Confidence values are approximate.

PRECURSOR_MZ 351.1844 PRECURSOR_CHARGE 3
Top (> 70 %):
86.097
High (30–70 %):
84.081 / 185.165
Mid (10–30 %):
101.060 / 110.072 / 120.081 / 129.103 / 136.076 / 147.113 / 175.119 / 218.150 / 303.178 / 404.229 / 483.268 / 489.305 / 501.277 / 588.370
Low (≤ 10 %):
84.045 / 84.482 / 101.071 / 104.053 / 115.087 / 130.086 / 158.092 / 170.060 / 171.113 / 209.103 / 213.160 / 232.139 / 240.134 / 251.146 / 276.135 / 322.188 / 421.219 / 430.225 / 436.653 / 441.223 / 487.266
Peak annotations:
* 175.119 = y1 +R
* 232.139 = y2 +G
* 303.178 = y3 +A
* 501.277 = y5 +PT
* 251.146 = y5²⁺
* 404.229 = b4
* 276.135 = b5²⁺ +M(+15.99)
* 158.092 = y1-NH3
* 483.268 = y5-H2O
* 240.134 = b3-NH3
* 120.081 = b3-H2O²⁺
* 487.266 = b5-CH4SO
* 84.081 = Imm-K-NH3
* 104.053 = Imm-M
Best match: KGAFM(+15.99)PTAGR
Certainty: confident, 99%
Also possible: none close
Theoretical neutral mass: 1050.5280 Da
Precursor error: +3.2 ppm
Bond coverage: 5 of 9
Protein match: Methylcrotonoyl-CoA carboxylase subunit alpha, mitochondrial (mccc-1, O45430)

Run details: The sample was prepared from Caenorhabditis elegans. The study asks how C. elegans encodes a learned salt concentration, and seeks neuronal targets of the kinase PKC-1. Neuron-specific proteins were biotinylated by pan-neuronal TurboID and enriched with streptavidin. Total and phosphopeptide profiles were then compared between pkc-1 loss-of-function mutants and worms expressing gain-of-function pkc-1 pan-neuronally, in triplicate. Sample conditions: material: whole animals, neuronal proteins labelled by TurboID; genotype: pan-neuronal pkc-1(A160E) gain of function; pan-neuronal TurboID; time: young adult; extract: streptavidin-enriched proteins, total peptides. enzyme=trypsin. Instrument used: Q Exactive HF. Fragmentation used: HCD.